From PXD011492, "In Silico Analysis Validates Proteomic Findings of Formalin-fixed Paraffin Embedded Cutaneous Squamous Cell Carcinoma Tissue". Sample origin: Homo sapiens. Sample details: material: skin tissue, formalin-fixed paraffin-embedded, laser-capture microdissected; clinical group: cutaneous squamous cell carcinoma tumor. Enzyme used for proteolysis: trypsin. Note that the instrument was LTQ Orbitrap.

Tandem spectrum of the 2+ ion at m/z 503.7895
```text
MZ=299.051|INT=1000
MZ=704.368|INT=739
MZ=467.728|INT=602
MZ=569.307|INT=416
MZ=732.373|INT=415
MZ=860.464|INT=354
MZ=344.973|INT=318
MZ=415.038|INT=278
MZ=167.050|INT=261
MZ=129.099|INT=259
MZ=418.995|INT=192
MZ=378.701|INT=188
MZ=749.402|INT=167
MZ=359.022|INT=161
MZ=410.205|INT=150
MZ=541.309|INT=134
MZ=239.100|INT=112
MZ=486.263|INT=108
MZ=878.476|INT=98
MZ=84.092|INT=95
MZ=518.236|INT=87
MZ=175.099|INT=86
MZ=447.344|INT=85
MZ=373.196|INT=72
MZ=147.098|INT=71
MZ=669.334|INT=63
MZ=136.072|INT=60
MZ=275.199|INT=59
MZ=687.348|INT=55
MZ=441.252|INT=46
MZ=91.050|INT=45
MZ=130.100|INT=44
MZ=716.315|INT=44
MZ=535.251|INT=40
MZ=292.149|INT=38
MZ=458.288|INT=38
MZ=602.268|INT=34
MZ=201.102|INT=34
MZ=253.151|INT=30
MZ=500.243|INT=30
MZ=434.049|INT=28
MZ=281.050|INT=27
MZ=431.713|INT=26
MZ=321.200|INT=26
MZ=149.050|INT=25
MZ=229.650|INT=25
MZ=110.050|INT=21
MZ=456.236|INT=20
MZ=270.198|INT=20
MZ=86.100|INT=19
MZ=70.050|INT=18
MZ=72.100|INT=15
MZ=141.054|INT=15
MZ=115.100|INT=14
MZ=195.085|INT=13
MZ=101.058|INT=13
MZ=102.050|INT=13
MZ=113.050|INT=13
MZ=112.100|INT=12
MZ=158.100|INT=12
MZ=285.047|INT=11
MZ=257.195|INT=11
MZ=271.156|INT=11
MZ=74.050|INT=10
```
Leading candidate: LRGNQYKK
Posterior probability: 90%
Competing matches: -
Molecular formula: C44H75N15O12
Mass error: -7.5 ppm
Cleavages seen: 4 of 7
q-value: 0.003
From protein: Matrix-remodeling-associated protein 7 (MXRA7, P84157)
Species: Homo sapiens
Observed mass: 1005.564 Da
Order taken from the database: L1-N4
Peak labels:
| m/z | ion |
|---|---|
| 129.099 | y1-H2O+ |
| 136.072 | immonium Y |
| 257.195 | y2-H2O+ |
| 441.252 | b4+ |
| 569.307 | b5+ |
| 732.373 | b6+ |
| 860.464 | b7+ |